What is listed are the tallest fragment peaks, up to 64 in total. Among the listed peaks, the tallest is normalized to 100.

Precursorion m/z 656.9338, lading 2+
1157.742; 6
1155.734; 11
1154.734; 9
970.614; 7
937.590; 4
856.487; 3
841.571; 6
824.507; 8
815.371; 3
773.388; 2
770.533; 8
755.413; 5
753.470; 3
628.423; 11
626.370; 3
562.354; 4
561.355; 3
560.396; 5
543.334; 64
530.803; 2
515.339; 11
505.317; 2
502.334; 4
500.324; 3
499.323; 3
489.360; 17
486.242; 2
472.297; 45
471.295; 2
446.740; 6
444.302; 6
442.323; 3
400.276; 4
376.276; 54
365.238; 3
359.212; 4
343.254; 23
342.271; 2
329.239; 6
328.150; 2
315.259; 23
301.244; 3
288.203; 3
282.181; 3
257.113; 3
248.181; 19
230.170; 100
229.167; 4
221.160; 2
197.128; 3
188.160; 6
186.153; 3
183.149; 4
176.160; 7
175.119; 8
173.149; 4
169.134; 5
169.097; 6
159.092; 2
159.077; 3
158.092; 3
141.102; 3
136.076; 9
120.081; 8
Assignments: {"int. PA-CO": 141.10, "int. PA": 169.10, "whole tag": 230.17, "int. ALP": 282.18, "a1+": 315.26, "b1+": 343.25, "y1+": 376.28, "a2+": 444.30, "b2+": 472.30, "y2+": 489.36, "a3+": 515.34, "b3+": 543.33, "y3+": 560.40, "b5+": 753.47, "y5+": 770.53, "b6+": 824.51, "y6+": 841.57, "b7+": 937.59, "y7+": 970.61}
Candidates, best first:
1. (tmt)-IEALPAIK(tmt) - 80%
Observed mass: 1311.853 Da

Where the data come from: The sample material stems from Haliotis discus hannai. The sample: run type: fraction series; material: cerebral ganglion; time of day: 00:00 (group D) and 12:00 (group L) mixed in TMT set. Proteins were cut into peptides with trypsin. Mass spectrometer LTQ FT, fragmentation HCD.